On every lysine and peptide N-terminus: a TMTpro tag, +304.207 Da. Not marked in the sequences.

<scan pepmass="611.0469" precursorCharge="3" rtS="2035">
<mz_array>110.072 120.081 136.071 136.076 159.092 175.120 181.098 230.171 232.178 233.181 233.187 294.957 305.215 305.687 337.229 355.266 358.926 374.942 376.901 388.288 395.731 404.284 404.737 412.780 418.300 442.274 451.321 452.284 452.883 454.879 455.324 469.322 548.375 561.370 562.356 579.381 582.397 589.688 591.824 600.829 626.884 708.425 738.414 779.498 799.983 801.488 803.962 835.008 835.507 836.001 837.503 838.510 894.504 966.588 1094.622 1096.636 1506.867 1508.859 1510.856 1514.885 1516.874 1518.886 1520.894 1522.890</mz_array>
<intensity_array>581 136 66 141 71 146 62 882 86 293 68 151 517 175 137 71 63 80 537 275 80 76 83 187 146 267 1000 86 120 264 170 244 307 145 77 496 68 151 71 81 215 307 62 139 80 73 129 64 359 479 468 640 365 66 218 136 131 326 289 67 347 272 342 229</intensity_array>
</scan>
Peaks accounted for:
| m/z | ion |
|---|---|
| 451.321 | y1 |
| 305.215 | intact tag |
| 579.381 | y2 |
| 894.504 | y4 |
| 708.425 | y3 |
| 469.322 | b3(2+) |
| 1094.622 | y6 |
| 626.884 | b5(2+) |
| 412.780 | b2(2+) |
| 561.370 | y2-H2O |
| 159.092 | immonium W |
Candidate: KSLWEQK, confident
Modified residues: only the fixed ones
Elemental formula: C66[13C]21H142N14[15N]6O21
Precursor error: +0.2 ppm
Backbone bonds with an ion: 6 of 6
Taxon: Mus musculus
Neutral mass: 1830.119 Da
Order not shown by the fragments: none

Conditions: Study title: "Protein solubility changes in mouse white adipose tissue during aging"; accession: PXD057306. The sample was taken from Mus musculus. Conditions of this sample: run type: fraction series; material: white adipose tissue; fraction: basic pH reverse phase fraction 40. Cleaved with trypsin. The mass spectrometer used was Q Exactive HF, with HCD as the fragmentation method.